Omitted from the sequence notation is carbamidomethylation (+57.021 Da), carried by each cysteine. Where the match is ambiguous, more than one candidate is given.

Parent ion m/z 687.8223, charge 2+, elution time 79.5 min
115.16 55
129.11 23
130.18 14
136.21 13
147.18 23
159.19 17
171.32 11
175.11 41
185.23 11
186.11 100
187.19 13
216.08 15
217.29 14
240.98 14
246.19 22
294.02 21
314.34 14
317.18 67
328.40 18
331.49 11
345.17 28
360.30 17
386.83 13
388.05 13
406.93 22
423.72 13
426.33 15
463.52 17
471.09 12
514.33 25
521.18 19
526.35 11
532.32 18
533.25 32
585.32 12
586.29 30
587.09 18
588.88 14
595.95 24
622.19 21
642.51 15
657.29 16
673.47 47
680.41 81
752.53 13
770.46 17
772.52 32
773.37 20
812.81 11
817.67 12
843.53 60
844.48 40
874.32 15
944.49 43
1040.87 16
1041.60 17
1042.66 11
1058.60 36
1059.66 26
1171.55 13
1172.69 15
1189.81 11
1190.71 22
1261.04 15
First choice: (carb)-AAMNTYFSEGLK
Estimated confidence: 80%
Alternative assignments: none of these [20%]
Neutral mass: 1373.630 Da
Labelled peaks:
- 147.18: y1
- 533.25: y5
- 680.41: y6
- 843.53: y7
- 944.49: y8
- 1058.60: y9
- 115.16: b1
- 186.11: b2
- 532.32: b5
- 129.11: y1-H2O
- 1171.55: y10-H2O
- 514.33: b5-H2O
- 317.18: b3 or y3
- 136.21: immonium Y
- 844.48: y7 13C
- 1059.66: y9 13C

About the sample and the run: The analysed material came from Methylorubrum extorquens PA1. Protein cleavage by trypsin. Acquisition details: instrument Orbitrap Fusion, fragmentation HCD. Fragments were measured at unit resolution, so match them within 0.5 m/z.